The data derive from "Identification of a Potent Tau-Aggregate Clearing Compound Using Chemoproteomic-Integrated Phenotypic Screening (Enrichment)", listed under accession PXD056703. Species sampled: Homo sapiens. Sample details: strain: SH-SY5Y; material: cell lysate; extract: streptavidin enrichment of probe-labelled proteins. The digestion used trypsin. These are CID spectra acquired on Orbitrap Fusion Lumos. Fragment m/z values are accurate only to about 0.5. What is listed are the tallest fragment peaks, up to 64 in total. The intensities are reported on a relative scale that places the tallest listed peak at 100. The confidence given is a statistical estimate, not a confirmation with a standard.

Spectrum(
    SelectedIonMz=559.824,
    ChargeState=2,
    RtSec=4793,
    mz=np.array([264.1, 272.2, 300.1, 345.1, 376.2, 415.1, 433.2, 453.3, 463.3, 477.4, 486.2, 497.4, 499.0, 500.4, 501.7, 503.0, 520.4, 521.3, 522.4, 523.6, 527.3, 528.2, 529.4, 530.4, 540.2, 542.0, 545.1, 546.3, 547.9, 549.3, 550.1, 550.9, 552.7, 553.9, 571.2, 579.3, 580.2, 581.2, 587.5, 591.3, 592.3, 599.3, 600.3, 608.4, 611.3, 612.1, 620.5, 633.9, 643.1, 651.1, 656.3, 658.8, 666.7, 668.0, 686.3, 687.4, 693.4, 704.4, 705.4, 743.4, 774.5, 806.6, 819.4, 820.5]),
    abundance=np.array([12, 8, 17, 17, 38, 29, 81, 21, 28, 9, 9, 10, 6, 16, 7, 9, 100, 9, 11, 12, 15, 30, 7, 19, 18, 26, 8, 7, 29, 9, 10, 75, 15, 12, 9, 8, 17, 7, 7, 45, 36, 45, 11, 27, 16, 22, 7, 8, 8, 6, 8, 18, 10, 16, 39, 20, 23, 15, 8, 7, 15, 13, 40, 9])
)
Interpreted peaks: 272.2 [a2] | 300.1 [b2] | 376.2 [y1] | 415.1 [b3] | 433.2 [y2] | 520.4 [y3] | 521.3 [y3 isotope] | 528.2 [b4] | 529.4 [b4 isotope] | 550.9 [p-H2O^2] | 591.3 [y4] | 599.3 [b5] | 600.3 [b5 isotope] | 686.3 [b6] | 704.4 [y5] | 705.4 [y5 isotope] | 743.4 [b7] | 819.4 [y6] | 820.5 [y6 isotope]
Interpretation: IWDLASGK[TMT6plex] [very strong, 99%]
Explained intensity: 49%
Organism: Homo sapiens
Neutral mass: 1117.633 Da
Order taken from the database: I1-W2